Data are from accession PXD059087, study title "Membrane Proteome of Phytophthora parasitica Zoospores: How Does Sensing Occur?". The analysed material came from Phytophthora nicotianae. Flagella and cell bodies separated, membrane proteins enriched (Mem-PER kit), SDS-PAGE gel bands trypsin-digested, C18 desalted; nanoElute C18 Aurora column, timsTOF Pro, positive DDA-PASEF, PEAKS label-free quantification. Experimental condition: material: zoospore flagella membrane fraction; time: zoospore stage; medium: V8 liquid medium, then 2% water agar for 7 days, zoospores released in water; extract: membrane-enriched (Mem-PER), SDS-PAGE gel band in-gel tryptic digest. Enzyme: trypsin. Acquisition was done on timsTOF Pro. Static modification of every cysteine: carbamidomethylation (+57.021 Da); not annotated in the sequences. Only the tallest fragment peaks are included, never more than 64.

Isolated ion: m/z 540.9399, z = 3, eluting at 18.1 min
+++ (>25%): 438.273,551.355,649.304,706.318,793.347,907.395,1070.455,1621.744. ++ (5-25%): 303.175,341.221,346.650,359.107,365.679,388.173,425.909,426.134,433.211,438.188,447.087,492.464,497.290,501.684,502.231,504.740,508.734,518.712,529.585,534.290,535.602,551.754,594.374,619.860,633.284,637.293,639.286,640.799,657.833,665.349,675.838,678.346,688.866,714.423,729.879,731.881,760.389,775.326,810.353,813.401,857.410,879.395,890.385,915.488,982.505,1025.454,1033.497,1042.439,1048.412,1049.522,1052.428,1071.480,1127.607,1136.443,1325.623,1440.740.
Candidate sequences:
  REDTFGSNYIPPPK | 99%
Mods: none
Molecular formula: C73H109N19O23
Calculated monoisotopic mass: 1619.7944 Da
Mass error: +2.2 ppm
Share of listed intensity explained: 54%
Cleavages seen: 8 of 13
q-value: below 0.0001
Measured neutral mass: 1619.798 Da
Residues the ladder does not order: R1-T4, P12-K14
Peak assignments:
- y3, 341.221
- y4, 438.273
- y5, 551.355
- y6, 714.423
- y8, 915.488
- b4, 502.231
- b5, 649.304
- b6, 706.318
- b7, 793.347
- b8, 907.395
- b9, 1070.455
- b11 2+, 640.799
- b7-H2O, 775.326
- b7-H2O 2+, 388.173
- b9-H2O, 1052.428
- a8, 879.395